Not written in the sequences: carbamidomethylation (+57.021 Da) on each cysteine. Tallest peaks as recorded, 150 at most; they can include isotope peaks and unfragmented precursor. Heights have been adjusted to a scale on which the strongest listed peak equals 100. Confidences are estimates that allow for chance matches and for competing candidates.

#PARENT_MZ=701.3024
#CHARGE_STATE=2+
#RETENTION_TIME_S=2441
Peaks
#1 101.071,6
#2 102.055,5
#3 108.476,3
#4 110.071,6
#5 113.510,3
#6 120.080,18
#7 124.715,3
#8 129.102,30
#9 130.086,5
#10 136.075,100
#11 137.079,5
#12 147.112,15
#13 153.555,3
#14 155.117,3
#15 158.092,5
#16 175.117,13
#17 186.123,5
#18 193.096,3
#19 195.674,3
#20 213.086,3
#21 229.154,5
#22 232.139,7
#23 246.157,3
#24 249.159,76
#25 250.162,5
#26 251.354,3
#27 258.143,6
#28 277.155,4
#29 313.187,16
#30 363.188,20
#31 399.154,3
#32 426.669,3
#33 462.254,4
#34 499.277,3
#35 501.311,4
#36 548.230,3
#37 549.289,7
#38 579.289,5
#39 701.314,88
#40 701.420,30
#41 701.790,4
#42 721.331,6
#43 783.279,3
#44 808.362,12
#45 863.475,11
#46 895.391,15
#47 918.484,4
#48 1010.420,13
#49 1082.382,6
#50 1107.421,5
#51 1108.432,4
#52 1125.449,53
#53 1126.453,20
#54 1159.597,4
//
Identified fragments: 147.112 y1 +K; 363.188 y3 +SE; 462.254 y4 +V; 549.289 y5 +S; 721.331 y7 +GD; 808.362 y8 +S; 895.391 y9 +S; 1010.420 y10 +D; 1125.449 y11 +D; 277.155 b2 +YI; 129.102 y1-H2O; 130.086 y1-NH3; 258.143 y2-H2O; 1107.421 y11-H2O; 249.159 a2; 102.055 imm. E; 136.075 imm. Y; 137.079 imm. Y+i; 250.162 a2+i; 1108.432 y11-H2O+i; 1126.453 y11+i
ID: YIDDSSGDSVSEK
Assignment confidence: very high, 99%
Could also be: none
PTMs: none | Formula: C57H88N14O27 | Calculated monoisotopic mass: 1400.5943 Da | Intensity explained: 59% | Backbone bonds with an ion: 9 of 12 | Protein match: Protein 4.1 homolog,Cytoskeletal protein 4.1,Band 4.1-like protein 1,Band 4.1-like protein 2,Protein 4.1,Band 4.1-like protein 3 (MEDL_32026, A0A8S3SC82) | Observed mass: 1400.590 Da

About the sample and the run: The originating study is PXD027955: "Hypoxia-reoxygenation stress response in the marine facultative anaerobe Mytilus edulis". The biological material was derived from Mytilus edulis. Recorded for this sample: material: digestive gland mitochondria; extract: phosphoprotein enrichment; treatment: normoxic control. Proteolysis: trypsin. The instrument was Q Exactive.